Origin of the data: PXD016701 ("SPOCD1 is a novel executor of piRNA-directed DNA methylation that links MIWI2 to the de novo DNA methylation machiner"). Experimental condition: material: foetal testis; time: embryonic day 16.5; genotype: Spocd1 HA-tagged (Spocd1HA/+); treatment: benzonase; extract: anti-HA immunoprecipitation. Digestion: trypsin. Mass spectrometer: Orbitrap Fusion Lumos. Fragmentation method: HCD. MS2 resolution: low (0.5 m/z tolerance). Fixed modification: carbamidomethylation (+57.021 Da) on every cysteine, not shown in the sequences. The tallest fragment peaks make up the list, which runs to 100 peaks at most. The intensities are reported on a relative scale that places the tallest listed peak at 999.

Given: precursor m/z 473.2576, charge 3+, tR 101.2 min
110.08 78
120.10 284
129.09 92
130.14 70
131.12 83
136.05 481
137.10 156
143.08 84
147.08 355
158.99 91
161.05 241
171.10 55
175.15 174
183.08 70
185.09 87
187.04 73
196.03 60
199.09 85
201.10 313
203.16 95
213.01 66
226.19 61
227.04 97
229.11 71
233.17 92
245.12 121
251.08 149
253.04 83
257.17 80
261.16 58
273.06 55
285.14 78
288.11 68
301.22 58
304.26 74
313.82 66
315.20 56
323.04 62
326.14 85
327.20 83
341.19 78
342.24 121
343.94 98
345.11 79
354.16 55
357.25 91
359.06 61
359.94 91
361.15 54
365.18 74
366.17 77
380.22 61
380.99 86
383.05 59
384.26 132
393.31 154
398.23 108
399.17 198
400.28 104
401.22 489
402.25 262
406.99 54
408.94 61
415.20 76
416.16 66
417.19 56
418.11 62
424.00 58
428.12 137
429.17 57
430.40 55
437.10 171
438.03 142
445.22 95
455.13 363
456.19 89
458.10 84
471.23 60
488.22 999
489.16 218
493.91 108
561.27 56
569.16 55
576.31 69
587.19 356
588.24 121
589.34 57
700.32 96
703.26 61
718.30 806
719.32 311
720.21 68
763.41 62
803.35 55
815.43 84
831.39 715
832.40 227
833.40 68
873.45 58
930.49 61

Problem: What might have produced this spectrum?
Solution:
1) IRFWDLVSPER, probability 0.99

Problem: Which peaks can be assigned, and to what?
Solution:
m/z 120.10: imm(F)
m/z 136.05: b2^2
m/z 158.99: imm(W)
m/z 175.15: y1
m/z 201.10: y3^2
m/z 304.26: y2
m/z 359.94: b5^2
m/z 399.17: b3-H2O or y7-H2O^2
m/z 401.22: y3
m/z 471.23: y4-NH3
m/z 488.22: y4
m/z 489.16: y4 iso1
m/z 587.19: y5
m/z 588.24: y5 iso1
m/z 700.32: y6
m/z 718.30: b5
m/z 719.32: b5 iso1
m/z 815.43: y7
m/z 831.39: b6
m/z 832.40: b6 iso1
m/z 930.49: b7

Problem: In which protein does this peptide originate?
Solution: Phosphoinositide 3-kinase regulatory subunit 4 (Pik3r4, Q8VD65), residues 1265 to 1275.

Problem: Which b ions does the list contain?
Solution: b2, b5, b6 and b7.

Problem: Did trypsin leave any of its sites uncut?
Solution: Yes, 1: after R2.

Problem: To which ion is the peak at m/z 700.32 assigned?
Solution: Identity of m/z 700.32: y6 - the last 6 residues (LVSPER), charge 1+.